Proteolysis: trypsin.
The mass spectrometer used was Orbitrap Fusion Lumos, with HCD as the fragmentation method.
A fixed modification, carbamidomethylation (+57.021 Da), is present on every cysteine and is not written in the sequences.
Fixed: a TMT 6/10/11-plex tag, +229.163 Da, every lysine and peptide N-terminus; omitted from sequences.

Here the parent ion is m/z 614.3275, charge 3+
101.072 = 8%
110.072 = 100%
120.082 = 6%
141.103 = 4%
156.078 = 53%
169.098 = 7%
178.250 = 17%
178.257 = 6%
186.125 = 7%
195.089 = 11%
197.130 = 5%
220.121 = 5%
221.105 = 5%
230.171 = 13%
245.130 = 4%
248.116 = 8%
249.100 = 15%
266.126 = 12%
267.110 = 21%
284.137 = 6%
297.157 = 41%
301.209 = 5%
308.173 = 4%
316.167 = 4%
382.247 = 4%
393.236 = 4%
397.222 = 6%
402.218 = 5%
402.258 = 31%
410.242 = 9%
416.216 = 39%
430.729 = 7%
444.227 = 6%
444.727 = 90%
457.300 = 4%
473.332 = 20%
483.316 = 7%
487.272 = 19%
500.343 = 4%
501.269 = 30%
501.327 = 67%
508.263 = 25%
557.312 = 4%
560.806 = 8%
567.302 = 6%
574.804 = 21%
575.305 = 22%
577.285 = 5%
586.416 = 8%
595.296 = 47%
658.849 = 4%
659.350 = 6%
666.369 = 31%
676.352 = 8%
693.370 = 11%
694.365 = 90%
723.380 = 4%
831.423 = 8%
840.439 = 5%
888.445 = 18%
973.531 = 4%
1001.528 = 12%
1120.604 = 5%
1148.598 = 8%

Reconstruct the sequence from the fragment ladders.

The precursor appears at m/z 614.3275 with charge 3+; its neutral mass is 1839.961 Da.

Starting from water plus a proton (19.018), the y series reads from the C-terminus:
y1 156.078: +137.060 = H
y2 284.137: +128.059 = Q
y3 397.222: +113.085 = L/I
y? 693.370: +296.148 = an open gap
y? 840.439: +147.069 = F
What remains between the final y ion and the whole peptide (MH+)? 1000.53 = an open gap

Beginning at a proton (1.007), read the b ions from the N-terminus:
b1 393.236: +392.229 = Y with the terminal +229.16
b2 508.263: +115.027 = D
b3 595.296: +87.033 = S
b4 694.365: +99.069 = V
b5 831.423: +137.058 = H
b6 888.445: +57.022 = G
b7 1001.528: +113.083 = L/I
b8 1148.598: +147.070 = F

What the steps support is YDSVHGLF{296.148}LQH; they leave the rest open. I and L are not distinguished.

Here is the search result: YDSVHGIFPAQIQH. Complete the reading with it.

PAQ weighs 296.148, for the gap of 296.148.
The peptide's calculated mass is 1839.947 Da.

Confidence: confident
Ion assignments: 101.07 imm. Q; 110.07 imm. H; 120.08 imm. F; 141.10 int PA-CO; 156.08 y1+; 169.10 int PA; 195.09 int HG; 230.17 intact tag; 245.13 int FP; 266.13 y2-H2O+; 267.11 y2-NH3+; 284.14 y2+; 297.16 int PAQ; 308.17 int HGI; 316.17 int FPA; 393.24 b1+; 397.22 y3+; 410.24 int PAQI; 416.22 b5++; 444.23 int FPAQ; 444.73 b6++; 501.27 b7++; 508.26 b2+; 567.30 a3+; 574.80 b8++; 575.31 b8++ 13C; 577.29 b3-H2O+; 595.30 b3+; 658.85 b10++; 659.35 b10++ 13C; 666.37 a4+; 676.35 b4-H2O+; 693.37 y6+; 694.37 b4+; 831.42 b5+; 840.44 y7+; 888.45 b6+; 973.53 a7+; 1001.53 b7+; 1120.60 a8+; 1148.60 b8+